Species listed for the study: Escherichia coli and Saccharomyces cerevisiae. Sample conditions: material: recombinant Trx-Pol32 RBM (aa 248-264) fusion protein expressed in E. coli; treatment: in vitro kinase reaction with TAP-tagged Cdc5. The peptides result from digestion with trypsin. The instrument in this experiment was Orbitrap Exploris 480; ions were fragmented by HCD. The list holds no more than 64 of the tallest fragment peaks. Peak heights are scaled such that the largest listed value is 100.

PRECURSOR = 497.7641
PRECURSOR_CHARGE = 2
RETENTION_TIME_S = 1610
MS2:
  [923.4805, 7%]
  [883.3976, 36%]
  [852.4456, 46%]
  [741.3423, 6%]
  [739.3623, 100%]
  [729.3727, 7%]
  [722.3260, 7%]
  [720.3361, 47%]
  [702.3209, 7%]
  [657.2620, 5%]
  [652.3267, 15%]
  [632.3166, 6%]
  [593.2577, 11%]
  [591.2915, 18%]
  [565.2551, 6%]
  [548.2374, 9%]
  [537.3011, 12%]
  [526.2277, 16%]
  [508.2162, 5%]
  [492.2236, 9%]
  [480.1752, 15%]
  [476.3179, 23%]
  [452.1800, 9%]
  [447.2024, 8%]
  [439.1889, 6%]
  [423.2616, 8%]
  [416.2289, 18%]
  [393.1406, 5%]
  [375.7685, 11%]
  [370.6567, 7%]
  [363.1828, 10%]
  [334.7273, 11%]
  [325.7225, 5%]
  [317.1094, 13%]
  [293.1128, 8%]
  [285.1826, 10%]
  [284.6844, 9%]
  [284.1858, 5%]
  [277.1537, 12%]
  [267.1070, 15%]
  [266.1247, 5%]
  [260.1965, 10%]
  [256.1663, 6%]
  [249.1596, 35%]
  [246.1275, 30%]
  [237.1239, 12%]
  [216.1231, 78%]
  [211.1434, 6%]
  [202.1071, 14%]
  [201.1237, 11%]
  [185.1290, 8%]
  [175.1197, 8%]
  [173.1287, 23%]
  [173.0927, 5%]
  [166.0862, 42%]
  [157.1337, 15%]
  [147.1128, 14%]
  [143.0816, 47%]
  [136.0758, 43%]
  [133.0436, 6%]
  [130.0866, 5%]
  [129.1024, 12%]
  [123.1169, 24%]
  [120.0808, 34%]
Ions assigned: y1 at 147.1128, y2 at 260.1965, y3 at 423.2616, y4 at 537.3011, y5 at 652.3267, y6 at 739.3623, y7 at 852.4456, y8 at 923.4805, b2 at 143.0816, b3 at 256.1663, y1-H2O at 129.1024, y1-NH3 at 130.0866, y6-NH3 at 722.3260, int(SDN) at 317.1094, int(DNY) at 393.1406, int(SDNY) at 480.1752, immonium Y at 136.0758
Interpretation: AALSDNYLK
Certainty: 99%
Intensity explained: 34%; Backbone bonds with an ion: 8 of 8; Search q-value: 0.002; Protein: Phosphoenolpyruvate-dependent phosphotransferase system (ptsP, P37177); Protein positions: 284-292; Taxon: Escherichia coli; Measured neutral mass: 993.514 Da; Termini: one end was not made by the enzyme; Order not fixed by the main ion series: none